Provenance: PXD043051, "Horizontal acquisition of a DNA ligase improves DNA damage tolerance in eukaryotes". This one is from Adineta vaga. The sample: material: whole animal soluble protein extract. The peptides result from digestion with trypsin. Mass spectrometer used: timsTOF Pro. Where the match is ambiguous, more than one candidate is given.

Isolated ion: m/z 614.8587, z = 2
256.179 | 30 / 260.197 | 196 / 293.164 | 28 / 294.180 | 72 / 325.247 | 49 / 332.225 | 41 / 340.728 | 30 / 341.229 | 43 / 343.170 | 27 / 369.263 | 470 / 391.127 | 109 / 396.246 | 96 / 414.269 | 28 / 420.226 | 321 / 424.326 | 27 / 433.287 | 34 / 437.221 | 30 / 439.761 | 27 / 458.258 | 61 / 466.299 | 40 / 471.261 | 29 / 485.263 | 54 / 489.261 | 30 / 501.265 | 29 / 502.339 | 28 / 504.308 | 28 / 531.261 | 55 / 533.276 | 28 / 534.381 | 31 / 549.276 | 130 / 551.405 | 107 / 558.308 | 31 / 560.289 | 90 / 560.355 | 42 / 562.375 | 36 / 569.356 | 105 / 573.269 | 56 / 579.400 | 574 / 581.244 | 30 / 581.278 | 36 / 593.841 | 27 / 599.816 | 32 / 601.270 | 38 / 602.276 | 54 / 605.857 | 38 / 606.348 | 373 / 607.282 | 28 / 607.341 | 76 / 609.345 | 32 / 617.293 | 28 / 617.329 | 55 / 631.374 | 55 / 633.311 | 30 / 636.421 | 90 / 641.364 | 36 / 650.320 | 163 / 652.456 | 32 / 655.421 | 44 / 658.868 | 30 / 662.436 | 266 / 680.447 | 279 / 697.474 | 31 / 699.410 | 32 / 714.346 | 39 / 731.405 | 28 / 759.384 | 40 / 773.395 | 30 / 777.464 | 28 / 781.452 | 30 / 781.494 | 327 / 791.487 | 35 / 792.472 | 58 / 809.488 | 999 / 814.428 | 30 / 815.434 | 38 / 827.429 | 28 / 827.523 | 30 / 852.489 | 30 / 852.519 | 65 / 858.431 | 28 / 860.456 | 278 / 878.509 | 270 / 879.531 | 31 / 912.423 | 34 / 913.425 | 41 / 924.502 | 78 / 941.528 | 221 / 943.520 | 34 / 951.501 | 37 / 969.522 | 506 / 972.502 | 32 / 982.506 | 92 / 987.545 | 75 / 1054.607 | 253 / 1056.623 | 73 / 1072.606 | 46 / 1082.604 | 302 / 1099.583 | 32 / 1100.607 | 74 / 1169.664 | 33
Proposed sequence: RVLPLTEC[+57.0215]LK - near certain, 99%
Explained intensity: 68%
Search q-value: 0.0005
Measured neutral mass: 1227.703 Da
Residues whose order the peaks leave open: P4-L5
Peak labels:
809.49 → b(7)
579.40 → b(5)
969.52 → b(8)
369.26 → b(3)
606.35 → parent-NH3 2+
781.49 → a(7)
420.23 → y(3)
1082.60 → b(9)
680.45 → b(6)
860.46 → y(7)
662.44 → b(6)-H2O
1054.61 → y(9)-H2O
941.53 → a(8)
260.20 → y(2)
650.32 → y(5)
549.28 → y(4)
391.13 → int(TEC[+57.0215])
551.41 → a(5)
396.25 → b(7)-H2O 2+
792.47 → b(7)-NH3
531.26 → y(4)-H2O
485.26 → b(8) 2+
1072.61 → y(9)
714.35 → int(PLTEC[+57.0215]L)
601.27 → int(PLTEC[+57.0215])
605.86 → parent-H2O 2+
951.50 → b(8)-H2O
562.38 → b(5)-NH3
791.49 → b(7)-H2O
652.46 → a(6)
256.18 → b(2)
340.73 → b(6) 2+